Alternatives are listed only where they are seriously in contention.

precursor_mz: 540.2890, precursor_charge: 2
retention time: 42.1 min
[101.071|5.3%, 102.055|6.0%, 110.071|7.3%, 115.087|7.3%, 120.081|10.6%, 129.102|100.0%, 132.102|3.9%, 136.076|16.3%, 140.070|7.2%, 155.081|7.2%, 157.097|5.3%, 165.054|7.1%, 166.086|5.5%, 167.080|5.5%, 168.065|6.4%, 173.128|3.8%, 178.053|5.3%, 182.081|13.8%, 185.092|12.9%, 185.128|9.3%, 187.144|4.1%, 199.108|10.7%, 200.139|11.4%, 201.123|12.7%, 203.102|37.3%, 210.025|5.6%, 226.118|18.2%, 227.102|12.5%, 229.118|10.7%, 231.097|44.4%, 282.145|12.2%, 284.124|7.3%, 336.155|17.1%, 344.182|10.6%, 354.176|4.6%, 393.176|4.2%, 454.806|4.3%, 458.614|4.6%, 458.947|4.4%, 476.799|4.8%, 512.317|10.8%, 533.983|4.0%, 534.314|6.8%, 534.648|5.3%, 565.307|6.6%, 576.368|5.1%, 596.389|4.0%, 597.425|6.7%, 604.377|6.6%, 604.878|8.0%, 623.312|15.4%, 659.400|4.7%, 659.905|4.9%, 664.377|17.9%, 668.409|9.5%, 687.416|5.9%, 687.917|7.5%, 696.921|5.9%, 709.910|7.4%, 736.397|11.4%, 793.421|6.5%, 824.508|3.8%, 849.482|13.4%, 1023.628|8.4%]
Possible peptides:
- TELLKQGQY | 98%
PTMs: none
Molecular formula: C48H78N12O16
Theoretical neutral mass: 1078.5659 Da
Mass error: -2.2 ppm
Explained intensity: 26%
Backbone bonds with an ion: 4 of 8
Species: Homo sapiens
Neutral mass: 1078.563 Da
Fragment ions: imm. Q (101.071) | imm. E (102.055) | imm. Y (136.076) | y1+ (182.081) | a2+ (203.102) | b2+ (231.097) | b3+ (344.182) | y5+ (623.312) | y6+ (736.397) | y7+ (849.482)

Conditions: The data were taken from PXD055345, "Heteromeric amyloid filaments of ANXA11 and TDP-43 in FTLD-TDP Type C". Organism(s): Homo sapiens. Experimental condition: material: prefrontal cortex, sarkosyl-insoluble filament extract; clinical group: FTLD-TDP type C; extract: sarkosyl-insoluble, chymotrypsin digest; fraction: 1. Cleavage enzyme: chymotrypsin. The instrument was Q Exactive Plus, and the fragmentation method was HCD.